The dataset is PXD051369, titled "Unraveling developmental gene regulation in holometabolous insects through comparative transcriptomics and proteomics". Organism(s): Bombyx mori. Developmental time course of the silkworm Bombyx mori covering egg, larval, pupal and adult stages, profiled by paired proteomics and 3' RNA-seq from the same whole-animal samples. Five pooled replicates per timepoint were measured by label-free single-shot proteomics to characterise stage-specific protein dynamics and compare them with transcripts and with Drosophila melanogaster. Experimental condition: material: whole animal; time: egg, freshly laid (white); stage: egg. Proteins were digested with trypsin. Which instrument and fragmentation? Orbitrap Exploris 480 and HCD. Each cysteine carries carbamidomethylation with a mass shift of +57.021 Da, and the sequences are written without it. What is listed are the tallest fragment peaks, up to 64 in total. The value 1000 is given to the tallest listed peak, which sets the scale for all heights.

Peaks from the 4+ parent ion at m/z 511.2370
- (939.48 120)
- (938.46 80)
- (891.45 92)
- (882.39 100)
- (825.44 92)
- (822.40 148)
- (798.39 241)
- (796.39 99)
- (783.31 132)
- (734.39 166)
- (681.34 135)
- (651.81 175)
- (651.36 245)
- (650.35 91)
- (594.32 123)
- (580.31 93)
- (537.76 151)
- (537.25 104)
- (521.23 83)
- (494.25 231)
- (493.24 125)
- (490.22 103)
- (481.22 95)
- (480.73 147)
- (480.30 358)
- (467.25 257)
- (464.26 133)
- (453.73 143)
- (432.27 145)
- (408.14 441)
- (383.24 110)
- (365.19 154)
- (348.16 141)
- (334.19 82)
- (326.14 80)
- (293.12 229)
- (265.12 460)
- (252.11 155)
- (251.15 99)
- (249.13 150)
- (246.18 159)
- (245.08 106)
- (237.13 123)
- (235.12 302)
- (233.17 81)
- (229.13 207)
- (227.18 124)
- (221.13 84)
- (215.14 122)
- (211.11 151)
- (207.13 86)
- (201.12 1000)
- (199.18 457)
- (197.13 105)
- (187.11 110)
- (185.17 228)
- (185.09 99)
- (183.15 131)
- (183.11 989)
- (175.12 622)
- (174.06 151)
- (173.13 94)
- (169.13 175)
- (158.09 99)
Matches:
1) YEDICPSTHNMDVPHVK | firm
PTMs: only the fixed ones
Formula: C87H132N24O29S2
Precursor mass error: +7.6 ppm
Matched intensity: 18%
Cleavages seen: 9 of 16
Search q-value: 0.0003
Protein: Eukaryotic translation initiation factor 5A (eIF5A, Q4F863)
Species: Bombyx mori
Neutral mass: 2040.919 Da
Stretches of unproven order: Y1-E2, P6-H9, M11-V13, V16-K17
Peak annotations: 246.18 is y2, 265.12 is a2, 293.12 is b2, 383.24 is y3, 408.14 is b3, 480.30 is y4, 521.23 is b4, 681.34 is y12++, 825.44 is y7, 939.48 is y8